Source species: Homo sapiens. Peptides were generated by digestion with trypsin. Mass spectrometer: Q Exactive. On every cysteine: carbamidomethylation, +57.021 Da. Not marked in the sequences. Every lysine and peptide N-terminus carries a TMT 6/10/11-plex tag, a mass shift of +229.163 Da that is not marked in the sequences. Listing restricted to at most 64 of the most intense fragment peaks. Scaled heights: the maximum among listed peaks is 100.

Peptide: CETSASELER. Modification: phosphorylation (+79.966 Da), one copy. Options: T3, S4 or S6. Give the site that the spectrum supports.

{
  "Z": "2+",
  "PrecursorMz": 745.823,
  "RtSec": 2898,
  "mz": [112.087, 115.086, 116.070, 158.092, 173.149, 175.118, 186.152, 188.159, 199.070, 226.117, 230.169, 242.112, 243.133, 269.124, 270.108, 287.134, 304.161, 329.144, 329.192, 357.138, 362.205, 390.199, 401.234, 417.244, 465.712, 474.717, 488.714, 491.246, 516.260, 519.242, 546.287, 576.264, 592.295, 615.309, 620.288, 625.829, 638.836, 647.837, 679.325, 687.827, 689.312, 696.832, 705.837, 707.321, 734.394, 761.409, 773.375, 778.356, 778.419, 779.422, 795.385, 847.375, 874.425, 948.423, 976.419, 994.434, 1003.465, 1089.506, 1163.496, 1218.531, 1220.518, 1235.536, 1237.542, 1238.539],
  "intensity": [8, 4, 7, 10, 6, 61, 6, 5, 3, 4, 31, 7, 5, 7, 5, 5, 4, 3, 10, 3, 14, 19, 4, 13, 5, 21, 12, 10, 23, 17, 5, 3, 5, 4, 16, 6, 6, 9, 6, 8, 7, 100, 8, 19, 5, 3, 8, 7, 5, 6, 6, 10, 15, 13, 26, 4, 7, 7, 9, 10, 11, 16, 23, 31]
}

Supporting ion data: b4 at 707.321 and b5 at 778.356. Fit: S6, not S4. A modification at S6 accounts for b3 at 620.288, b4 at 707.321 and b5 at 778.356, whereas one at T3 does not. Result: site S6, CETSAS[Phospho]ELER.

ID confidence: 99%
Explained peaks: 112.087 immonium R-NH3, 158.092 y1-NH3, 175.118 y1, 230.169 cleaved tag, 243.133 int(EL), 287.134 y2-NH3, 304.161 y2, 362.205 a1, 390.199 b1, 417.244 y3, 491.246 a2, 519.242 b2, 546.287 y4, 592.295 a3, 615.309 y5-H3PO4, 620.288 b3, 679.325 a4, 689.312 b4-H2O, 696.832 precursor-H3PO4^2+, 707.321 b4, 773.375 y7-H3PO4, 778.356 b5, 847.375 b6-H3PO4, 874.425 y8-H3PO4, 976.419 b7-H3PO4, 1003.465 y9-H3PO4, 1089.506 b8-H3PO4